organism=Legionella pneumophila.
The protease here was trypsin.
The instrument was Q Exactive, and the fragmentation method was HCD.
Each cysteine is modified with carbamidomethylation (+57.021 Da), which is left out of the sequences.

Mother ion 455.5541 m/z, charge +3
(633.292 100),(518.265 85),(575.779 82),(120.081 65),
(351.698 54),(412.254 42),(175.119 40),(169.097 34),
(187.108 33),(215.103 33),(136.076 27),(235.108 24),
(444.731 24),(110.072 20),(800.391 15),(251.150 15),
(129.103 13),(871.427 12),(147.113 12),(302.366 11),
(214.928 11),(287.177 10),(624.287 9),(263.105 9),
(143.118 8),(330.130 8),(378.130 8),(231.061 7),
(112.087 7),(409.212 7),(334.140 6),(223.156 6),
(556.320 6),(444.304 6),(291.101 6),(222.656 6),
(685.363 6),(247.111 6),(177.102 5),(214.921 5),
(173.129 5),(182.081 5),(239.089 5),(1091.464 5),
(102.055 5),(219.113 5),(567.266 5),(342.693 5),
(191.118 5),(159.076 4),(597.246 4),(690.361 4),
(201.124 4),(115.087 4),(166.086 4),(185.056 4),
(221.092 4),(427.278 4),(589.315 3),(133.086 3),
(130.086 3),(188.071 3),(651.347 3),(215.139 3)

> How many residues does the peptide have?
11 residues in total.

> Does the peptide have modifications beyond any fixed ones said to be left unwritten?
No modifications to list.

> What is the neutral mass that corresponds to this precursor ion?
The expression (m/z − 1.00728) × 3 evaluates to 1363.640 Da.

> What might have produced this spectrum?
VDDFADEELRR 0.99

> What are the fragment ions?
* 102.06 = Imm-E
* 112.09 = Imm-R-NH3
* 120.08 = Imm-F
* 175.12 = y1
* 187.11 = a2
* 191.12 = internal FA-CO
* 215.10 = b2
* 219.11 = internal FA
* 222.66 = y3^2
* 231.06 = internal DD
* 235.11 = internal DF-CO
* 263.11 = internal DF
* 287.18 = y4^2
* 330.13 = b3
* 334.14 = internal DFA
* 342.69 = y5-H2O^2
* 351.70 = y5^2
* 378.13 = internal DDF
* 409.21 = y6^2
* 427.28 = y3-NH3
* 444.30 = y3
* 444.73 = y7^2
* 518.27 = y8^2
* 556.32 = y4-NH3
* 567.27 = y9-NH3^2
* 575.78 = y9^2
* 624.29 = y10-H2O^2
* 633.29 = y10^2
* 685.36 = y5-NH3
* 800.39 = y6-NH3
* 871.43 = y7-NH3

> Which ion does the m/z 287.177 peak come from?
m/z: 287.177 | Ion: y4^2 | Description: the last 4 residues (ELRR), charge 2+

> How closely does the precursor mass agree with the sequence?
The calculated m/z is 455.5529, so the error is +2.7 ppm.

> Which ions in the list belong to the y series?
y1, y3, y4, y5, y6, y7, y8, y9 and y10.

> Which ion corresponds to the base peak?
m/z 633.292 is identified as y10^2, representing the last 10 residues (DDFADEELRR), charge 2+.